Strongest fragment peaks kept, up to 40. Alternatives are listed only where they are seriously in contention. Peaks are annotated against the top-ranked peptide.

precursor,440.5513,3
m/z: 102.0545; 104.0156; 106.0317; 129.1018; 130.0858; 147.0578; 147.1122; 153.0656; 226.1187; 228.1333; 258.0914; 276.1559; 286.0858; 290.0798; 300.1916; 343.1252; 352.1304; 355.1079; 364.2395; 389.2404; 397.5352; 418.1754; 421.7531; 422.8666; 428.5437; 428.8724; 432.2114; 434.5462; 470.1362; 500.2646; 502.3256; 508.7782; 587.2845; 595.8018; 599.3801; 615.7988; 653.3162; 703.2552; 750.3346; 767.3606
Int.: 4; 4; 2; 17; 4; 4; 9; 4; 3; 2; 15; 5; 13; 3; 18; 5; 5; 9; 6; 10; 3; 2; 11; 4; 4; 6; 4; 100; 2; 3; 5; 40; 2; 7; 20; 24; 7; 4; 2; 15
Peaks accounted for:
147.11,y1
276.16,y2
389.24,y3
502.33,y4
599.38,y5
300.19,y5++
364.24,y6++
508.78,y8++
595.80,y9++
397.54,y9+++
129.10,y1-H2O
130.09,y1-NH3
500.26,y8-NH3++
587.28,y9-NH3++
286.09,b2-H2O
703.26,b5-H2O
352.13,b5-H2O++
102.05,a1
434.55,p-H2O+++
290.08,internal C(+57.02)E
418.18,internal C(+57.02)EK
Candidate sequences:
#1 EC(+71.04)C(+57.02)EKPLLEK (confidence 0.90)
Mods: propionamide on C2 and carbamidomethylation on C3
Chemical formula: C55H94N14O19S2
Mass error: +4.5 ppm
Explained intensity: 68%
Cleavages seen: 8 of 9
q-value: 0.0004
Species: Homo sapiens
Neutral mass: 1318.632 Da
Residues the ladder does not order: C3-E4

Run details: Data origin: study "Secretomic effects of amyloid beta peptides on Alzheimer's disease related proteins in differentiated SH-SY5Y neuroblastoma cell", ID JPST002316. The origin of the sample is Homo sapiens. The sample: strain: SH-SY5Y; material: culture medium (secretome); differentiation: retinoic acid and BDNF; dose: 100 µg/mL; medium: DMEM with 10% FBS; method: nanoLC ZenoTOF 7600 DDA. The sample was digested using trypsin. Fragmentation by HCD.